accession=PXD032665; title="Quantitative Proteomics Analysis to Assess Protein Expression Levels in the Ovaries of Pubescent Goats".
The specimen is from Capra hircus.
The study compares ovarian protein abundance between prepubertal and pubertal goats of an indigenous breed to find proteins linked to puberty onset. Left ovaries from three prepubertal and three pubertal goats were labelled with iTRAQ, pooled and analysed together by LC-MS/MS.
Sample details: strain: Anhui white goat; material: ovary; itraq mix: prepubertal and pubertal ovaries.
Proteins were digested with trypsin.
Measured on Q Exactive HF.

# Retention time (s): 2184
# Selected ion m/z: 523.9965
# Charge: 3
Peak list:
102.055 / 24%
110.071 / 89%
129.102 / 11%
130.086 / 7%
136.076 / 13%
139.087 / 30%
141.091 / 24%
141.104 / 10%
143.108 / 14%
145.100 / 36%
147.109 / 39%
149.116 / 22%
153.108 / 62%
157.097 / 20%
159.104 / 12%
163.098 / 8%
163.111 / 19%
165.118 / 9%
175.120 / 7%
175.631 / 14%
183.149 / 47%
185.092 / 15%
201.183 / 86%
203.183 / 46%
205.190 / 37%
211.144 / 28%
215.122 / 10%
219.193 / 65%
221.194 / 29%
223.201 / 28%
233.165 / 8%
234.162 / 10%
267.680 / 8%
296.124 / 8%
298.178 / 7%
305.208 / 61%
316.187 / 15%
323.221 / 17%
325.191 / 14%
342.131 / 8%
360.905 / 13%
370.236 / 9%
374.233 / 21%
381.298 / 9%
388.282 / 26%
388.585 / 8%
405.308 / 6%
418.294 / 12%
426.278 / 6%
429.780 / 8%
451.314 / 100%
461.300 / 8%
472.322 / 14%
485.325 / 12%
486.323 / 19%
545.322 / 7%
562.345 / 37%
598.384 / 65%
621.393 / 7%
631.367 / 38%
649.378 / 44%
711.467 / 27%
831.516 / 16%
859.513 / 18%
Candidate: K[iTRAQ8plex]ESPLLFK[iTRAQ8plex]
Chance of being right: 0.65
Could also be: something unlisted (0.35)
Measured neutral mass: 1568.968 Da
Interpreted peaks:
- imm. E, 102.055
- tag ion, 305.208
- b3-H2O^2+, 316.187
- b3^2+, 325.191
- a1, 405.308
- y1, 451.314
- y5^2+, 461.300
- b2-NH3, 545.322
- b2, 562.345
- y2, 598.384
- b3-H2O, 631.367
- b3, 649.378
- y3, 711.467
- a5, 831.516
- b5, 859.513